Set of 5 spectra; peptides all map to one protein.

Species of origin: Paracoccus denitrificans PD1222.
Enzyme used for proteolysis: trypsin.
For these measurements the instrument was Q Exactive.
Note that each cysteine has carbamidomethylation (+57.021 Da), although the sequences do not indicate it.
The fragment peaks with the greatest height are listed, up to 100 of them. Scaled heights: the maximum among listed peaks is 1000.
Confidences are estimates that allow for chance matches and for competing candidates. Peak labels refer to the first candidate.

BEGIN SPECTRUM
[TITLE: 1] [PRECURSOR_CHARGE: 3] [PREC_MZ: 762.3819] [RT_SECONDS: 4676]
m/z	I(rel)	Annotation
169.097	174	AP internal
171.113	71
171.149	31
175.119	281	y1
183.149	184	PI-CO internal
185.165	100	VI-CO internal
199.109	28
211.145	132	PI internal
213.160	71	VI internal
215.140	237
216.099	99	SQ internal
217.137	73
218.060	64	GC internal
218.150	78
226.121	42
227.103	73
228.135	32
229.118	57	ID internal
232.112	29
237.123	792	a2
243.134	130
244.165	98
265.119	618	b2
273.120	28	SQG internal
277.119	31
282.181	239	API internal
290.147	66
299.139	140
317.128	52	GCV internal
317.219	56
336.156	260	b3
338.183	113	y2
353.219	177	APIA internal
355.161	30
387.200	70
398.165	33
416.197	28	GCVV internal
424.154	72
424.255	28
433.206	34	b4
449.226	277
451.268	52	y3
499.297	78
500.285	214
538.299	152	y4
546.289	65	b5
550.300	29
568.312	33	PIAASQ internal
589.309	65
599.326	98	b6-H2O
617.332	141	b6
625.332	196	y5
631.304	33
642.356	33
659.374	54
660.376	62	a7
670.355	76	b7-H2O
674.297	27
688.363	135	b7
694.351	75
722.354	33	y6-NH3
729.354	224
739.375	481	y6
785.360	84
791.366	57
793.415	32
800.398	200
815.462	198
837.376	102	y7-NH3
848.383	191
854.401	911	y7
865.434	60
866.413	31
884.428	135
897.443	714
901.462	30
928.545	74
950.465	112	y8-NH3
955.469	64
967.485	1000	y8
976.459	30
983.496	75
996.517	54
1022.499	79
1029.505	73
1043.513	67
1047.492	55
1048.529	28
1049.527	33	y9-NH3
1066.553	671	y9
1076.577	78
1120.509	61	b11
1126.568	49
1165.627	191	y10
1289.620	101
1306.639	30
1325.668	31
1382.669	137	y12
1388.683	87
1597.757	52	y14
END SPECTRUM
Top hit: TYAPIAASQGCVVIDNSSLYR
Estimated confidence: confident

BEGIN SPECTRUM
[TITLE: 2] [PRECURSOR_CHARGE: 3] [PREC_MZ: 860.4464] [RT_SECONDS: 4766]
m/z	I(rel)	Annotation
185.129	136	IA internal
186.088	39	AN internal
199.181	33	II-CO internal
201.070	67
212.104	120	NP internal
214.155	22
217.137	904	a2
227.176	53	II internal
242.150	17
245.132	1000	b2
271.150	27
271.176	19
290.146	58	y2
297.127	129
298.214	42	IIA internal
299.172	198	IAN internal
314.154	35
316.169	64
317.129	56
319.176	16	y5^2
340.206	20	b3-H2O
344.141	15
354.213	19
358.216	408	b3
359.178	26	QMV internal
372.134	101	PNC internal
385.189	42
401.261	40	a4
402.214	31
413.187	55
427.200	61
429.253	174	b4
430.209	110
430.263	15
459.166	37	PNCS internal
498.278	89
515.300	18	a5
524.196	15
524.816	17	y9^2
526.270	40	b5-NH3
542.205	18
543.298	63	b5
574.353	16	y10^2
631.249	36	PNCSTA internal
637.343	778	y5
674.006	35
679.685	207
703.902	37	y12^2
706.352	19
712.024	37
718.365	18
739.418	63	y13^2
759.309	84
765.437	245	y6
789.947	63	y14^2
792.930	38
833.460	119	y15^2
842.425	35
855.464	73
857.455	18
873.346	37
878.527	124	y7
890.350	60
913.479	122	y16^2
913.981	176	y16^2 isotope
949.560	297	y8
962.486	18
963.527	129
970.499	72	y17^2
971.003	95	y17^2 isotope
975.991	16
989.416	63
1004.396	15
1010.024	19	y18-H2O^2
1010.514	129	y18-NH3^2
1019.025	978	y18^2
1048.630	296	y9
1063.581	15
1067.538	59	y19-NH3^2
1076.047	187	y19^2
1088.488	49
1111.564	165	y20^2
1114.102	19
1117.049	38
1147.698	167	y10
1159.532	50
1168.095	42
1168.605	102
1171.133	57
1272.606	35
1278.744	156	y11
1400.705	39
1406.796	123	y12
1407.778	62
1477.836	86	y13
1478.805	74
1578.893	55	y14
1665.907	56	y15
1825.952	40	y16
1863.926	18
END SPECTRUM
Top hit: MIIANPNCSTAQMVVALKPLHDR
Estimated confidence: confident

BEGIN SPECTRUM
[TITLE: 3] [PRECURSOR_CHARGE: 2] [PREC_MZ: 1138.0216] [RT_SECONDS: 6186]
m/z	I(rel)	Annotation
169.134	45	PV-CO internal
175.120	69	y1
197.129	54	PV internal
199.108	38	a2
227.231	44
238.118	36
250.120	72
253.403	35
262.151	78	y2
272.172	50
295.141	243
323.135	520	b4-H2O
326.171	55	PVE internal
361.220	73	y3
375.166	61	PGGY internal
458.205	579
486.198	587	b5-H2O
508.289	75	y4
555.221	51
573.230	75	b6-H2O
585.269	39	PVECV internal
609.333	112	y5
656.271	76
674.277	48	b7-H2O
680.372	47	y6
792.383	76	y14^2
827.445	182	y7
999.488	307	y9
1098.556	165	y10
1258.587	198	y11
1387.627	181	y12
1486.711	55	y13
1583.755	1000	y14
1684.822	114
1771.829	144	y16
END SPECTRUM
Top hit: EPGGYSTPVECVGDFATFVSR
Estimated confidence: confident

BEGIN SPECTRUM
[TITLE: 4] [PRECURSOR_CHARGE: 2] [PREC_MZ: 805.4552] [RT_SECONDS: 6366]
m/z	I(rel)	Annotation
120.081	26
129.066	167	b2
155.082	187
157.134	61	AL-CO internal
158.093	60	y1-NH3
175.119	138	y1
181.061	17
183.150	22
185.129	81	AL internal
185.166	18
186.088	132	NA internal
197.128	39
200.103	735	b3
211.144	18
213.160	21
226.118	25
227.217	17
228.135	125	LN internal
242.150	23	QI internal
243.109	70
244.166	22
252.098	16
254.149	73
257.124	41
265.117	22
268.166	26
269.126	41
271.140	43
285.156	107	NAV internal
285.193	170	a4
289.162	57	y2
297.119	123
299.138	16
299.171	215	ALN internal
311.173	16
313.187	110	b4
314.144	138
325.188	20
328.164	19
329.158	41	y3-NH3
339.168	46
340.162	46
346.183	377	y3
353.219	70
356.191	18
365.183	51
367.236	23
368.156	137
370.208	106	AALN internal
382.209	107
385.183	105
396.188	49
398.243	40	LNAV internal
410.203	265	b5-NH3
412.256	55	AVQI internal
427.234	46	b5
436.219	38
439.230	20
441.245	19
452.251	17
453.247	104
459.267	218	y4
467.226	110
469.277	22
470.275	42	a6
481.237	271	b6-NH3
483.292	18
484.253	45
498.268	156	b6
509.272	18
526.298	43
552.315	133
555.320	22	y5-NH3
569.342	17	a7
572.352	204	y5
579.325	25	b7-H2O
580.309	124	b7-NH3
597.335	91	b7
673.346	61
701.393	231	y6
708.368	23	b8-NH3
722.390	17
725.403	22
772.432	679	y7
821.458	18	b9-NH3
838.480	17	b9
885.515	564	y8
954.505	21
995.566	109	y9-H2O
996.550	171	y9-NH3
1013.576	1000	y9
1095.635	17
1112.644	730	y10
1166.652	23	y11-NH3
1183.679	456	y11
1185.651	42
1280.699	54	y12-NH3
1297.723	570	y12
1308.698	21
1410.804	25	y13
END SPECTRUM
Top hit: GAALNAVQIAELLGNR
Estimated confidence: confident

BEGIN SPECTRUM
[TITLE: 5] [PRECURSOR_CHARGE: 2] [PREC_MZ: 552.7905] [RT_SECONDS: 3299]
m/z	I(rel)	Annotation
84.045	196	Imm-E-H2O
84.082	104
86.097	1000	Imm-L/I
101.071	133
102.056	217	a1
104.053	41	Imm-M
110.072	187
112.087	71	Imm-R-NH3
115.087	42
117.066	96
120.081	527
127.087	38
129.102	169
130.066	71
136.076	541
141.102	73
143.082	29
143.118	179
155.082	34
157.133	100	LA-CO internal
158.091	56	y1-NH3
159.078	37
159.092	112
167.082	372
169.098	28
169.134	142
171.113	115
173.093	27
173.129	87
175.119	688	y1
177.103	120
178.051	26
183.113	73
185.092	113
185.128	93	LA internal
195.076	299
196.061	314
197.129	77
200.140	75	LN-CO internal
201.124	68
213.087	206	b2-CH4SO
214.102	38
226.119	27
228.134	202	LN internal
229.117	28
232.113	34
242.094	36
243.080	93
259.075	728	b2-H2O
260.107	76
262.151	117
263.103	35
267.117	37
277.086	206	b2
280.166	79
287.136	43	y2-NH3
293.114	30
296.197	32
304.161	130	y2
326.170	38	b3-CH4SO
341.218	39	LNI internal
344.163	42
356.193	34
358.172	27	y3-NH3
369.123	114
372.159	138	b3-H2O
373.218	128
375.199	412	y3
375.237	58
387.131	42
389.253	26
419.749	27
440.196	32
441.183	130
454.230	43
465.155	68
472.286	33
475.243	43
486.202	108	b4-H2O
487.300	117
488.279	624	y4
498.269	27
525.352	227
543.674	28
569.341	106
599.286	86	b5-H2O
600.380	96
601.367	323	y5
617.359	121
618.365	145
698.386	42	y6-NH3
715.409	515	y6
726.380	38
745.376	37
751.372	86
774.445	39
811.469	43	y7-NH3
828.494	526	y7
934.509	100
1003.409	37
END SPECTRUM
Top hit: EM[+15.9949]LNILAER
Estimated confidence: confident

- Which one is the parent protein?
  Aspartate-semialdehyde dehydrogenase (asd, A1B5R5).

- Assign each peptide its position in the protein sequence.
  EMLNILAER (17-25), TYAPIAASQGCVVIDNSSLYR (79-99), MIIANPNCSTAQMVVALKPLHDR (123-145), EPGGYSTPVECVGDFATFVSR (277-297), GAALNAVQIAELLGNR (320-335).

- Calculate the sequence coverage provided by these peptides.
  That is 90 of 340 residues, so 26%.